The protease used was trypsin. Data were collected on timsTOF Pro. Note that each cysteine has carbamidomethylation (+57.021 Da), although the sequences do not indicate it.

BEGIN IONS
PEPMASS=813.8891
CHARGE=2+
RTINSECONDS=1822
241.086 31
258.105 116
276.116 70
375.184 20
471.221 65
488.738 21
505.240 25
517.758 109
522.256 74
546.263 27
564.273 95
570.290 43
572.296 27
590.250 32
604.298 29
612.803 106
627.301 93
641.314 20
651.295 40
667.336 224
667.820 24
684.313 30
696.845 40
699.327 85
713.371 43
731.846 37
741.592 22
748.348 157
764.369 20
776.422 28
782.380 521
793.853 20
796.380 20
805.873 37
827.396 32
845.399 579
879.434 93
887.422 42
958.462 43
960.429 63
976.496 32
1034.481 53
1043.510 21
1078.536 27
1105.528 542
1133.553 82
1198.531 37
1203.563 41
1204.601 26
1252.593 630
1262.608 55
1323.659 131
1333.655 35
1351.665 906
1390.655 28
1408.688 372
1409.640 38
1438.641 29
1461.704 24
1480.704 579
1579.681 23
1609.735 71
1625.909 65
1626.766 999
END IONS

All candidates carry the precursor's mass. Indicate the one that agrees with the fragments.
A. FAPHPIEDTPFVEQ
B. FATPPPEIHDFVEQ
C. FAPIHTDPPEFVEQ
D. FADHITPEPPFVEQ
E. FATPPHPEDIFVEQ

C; FAPIHTDPPEFVEQ. Looking at matched b and y ions, we get 8 for A, 9 for B, 15 for C, 11 for D and 8 for E.

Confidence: 99%
Fragment annotation: 276.116 y2, 375.184 y3, 522.256 y4, 651.295 y5, 748.348 y6, 845.399 y7, 960.429 y8, 1198.531 y10, 782.380 b7, 879.434 b8, 976.496 b9, 1105.528 b10, 1252.593 b11, 1351.665 b12, 1480.704 b13, 258.105 y2-H2O, 827.396 y7-H2O, 1390.655 y12-H2O, 1461.704 y13-H2O, 764.369 b7-H2O, 1333.655 b12-H2O, 667.336 b12-H2O^2+, 731.846 b13-H2O^2+, 1323.659 a12, 1626.766 precursor, 471.221 int(PPEF), 564.273 int(PIHTD), 570.290 int(PPEFV), 699.327 int(PPEFVE)